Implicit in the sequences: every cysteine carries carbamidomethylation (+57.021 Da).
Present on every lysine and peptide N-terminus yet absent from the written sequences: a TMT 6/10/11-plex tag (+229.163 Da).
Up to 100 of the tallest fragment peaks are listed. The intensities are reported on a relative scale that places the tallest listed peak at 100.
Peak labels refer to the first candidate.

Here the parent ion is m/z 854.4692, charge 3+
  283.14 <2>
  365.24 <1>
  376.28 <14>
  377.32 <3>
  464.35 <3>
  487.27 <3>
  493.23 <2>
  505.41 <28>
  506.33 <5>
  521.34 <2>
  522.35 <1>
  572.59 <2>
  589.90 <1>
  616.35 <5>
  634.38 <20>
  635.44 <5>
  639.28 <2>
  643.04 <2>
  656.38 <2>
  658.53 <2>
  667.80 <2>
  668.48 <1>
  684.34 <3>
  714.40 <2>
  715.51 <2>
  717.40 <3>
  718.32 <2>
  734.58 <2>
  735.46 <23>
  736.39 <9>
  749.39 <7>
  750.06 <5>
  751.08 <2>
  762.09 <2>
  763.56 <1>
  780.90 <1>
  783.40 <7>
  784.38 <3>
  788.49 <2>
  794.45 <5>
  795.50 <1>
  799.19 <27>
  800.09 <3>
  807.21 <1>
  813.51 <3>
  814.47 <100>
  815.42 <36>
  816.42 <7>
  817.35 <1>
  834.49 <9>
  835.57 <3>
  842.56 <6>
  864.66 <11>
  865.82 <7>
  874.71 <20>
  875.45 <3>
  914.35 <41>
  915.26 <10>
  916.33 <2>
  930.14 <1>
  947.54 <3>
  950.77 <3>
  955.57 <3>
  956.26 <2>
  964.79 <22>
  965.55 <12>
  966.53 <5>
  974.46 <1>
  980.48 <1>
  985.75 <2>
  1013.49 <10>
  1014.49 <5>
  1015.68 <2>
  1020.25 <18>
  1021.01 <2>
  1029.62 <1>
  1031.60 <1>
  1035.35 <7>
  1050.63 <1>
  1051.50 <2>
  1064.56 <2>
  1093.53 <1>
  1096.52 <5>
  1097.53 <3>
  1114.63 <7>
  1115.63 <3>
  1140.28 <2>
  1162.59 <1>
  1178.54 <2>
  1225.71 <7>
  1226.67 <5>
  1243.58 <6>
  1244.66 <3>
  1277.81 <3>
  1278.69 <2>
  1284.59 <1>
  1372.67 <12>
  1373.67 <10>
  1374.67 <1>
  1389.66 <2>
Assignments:
m/z 376.28: y1 +K
m/z 505.41: y2 +E
m/z 634.38: y3 +E
m/z 735.46: y4 +T
m/z 834.49: y5 +V
m/z 965.55: y6 +M
m/z 1064.56: y7 +V
m/z 874.71: y14++
m/z 715.51: b5
m/z 814.47: b6 +V
m/z 1178.54: b10
m/z 1277.81: b11 +V
m/z 799.19: b14++ +GYV
m/z 864.66: b15++ +M
m/z 914.35: b16++ +V
m/z 964.79: b17++ +T
m/z 487.27: y2-H2O
m/z 717.40: y4-H2O
m/z 947.54: y6-H2O
m/z 955.57: b17-H2O++
m/z 1020.25: b18-H2O++
m/z 377.32: y1 13C
m/z 506.33: y2 13C
m/z 635.44: y3 13C
m/z 736.39: y4 13C
m/z 815.42: b6 13C
m/z 835.57: y5 13C
m/z 966.53: y6 13C
m/z 1278.69: b11 13C
Proposed sequence: GEEVAVPPGLVGYVMVTEEK [very strong, 99%]
Mods: only the fixed ones; Elemental formula: C110[13C]8H191N23[15N]2O35S; Calculated monoisotopic mass: 2560.3864 Da; Explained intensity: 66%; Bonds covered: 11 of 19; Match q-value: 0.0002; Protein's organism: Homo sapiens; Residues the ladder does not order: G1-A5, P7-L10, G12-Y13

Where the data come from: The sample was obtained from Homo sapiens. Experimental condition: fraction: 2. The sample was digested using trypsin. The spectra come from Orbitrap Fusion Lumos, and fragmentation was by CID. Fragment masses are of low resolution, good to about 0.5 m/z.